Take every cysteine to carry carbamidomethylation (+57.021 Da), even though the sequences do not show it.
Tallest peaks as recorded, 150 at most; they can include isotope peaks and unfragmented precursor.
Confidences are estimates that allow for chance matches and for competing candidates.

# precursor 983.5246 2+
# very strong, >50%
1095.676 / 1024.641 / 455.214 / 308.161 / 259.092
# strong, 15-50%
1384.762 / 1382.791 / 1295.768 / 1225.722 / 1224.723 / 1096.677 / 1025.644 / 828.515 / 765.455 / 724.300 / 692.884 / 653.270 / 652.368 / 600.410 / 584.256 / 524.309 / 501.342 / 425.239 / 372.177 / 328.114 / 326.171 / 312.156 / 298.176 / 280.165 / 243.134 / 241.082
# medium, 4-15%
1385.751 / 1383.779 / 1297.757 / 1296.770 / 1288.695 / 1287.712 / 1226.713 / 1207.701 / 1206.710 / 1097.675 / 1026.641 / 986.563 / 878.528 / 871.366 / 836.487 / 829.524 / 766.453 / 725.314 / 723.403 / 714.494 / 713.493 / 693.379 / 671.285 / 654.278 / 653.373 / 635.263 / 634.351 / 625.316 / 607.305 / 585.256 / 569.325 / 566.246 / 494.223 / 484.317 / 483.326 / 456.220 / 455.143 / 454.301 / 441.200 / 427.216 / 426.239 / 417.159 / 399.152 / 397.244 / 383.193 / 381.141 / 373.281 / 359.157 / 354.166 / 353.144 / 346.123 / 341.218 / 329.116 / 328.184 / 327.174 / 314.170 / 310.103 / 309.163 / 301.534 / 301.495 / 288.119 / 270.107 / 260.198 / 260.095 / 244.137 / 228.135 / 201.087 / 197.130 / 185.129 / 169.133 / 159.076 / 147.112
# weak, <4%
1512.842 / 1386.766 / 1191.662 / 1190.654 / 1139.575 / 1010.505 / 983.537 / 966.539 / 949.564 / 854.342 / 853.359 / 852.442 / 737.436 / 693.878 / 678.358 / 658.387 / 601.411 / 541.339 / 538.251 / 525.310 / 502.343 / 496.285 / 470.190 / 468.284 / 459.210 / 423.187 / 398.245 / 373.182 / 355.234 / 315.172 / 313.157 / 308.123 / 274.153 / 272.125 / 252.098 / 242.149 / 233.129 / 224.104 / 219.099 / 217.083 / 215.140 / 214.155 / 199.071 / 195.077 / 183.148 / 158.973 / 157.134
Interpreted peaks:
147.112: y1
159.076: internal SA
169.133: internal PV-CO
195.077: b2-H2O
197.130: internal PV
199.071: internal ES-H2O
201.087: internal AE
214.155: internal QI-CO
215.140: internal TI
217.083: internal ES
228.135: internal VQ
241.082: internal EE-H2O
242.149: internal QI
243.134: internal IE
244.137: internal IE M+1
259.092: internal EE
260.095: internal EE M+1
260.198: y2
270.107: internal ESA-H2O
272.125: internal AEA
288.119: internal ESA
298.176: a3
308.161: b3-H2O
309.163: b3-H2O M+1
312.156: internal PVD
313.157: internal PVD M+1
326.171: b3
327.174: b3 M+1
328.114: internal EES-H2O
328.184: internal VDI
329.116: internal EES-H2O M+1
341.218: internal IVQ
346.123: internal EES
354.166: internal IEE-H2O
355.234: internal QIL
359.157: internal SAEA
372.177: internal IEE
373.182: internal IEE M+1
373.281: y3
383.193: internal APVD
417.159: internal EESA
425.239: internal PVDI
426.239: internal PVDI M+1
427.216: a4
454.301: internal IVQI
455.214: b4
456.220: b4 M+1
459.210: internal IEES
483.326: y4-H2O
484.317: y4-NH3
501.342: y4
502.343: y4 M+1
524.309: internal PVDIV
525.310: internal PVDIV M+1
566.246: b5-H2O
584.256: b5
585.256: b5 M+1
600.410: y5
601.411: y5 M+1
652.368: internal PVDIVQ
653.270: b6-H2O
653.373: internal PVDIVQ M+1
654.278: b6-H2O M+1
671.285: b6
713.493: y6
714.494: y6 M+1
828.515: y7
829.524: y7 M+1
853.359: b8-H2O
854.342: b8-NH3
871.366: b8
1024.641: y9
1025.644: y9 M+1
1026.641: y9 M+2
1095.676: y10
1096.677: y10 M+1
1097.675: y10 M+2
1206.710: y11-H2O
1224.723: y11
1225.722: y11 M+1
1295.768: y12
1296.770: y12 M+1
1382.791: y13
Proposed sequence: [Gln->pyro-Glu]-QTIEESAEAPVDIVQILK, probability 0.99
Modified residues: cyclisation to pyroglutamate on the N-terminus | Molecular formula: C87H144N20O31 | Matched intensity: 76% | Bond coverage: 14 of 17 | Observed mass: 1965.035 Da

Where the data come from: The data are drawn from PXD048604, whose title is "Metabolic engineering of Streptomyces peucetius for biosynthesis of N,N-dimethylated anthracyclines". The sample originates from Streptomyces peucetius subsp. caesius. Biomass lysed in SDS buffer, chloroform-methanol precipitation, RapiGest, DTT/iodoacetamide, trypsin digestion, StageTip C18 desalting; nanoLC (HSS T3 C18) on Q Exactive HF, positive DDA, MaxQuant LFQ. The digestion used trypsin. Acquisition details: instrument Q Exactive HF, fragmentation HCD.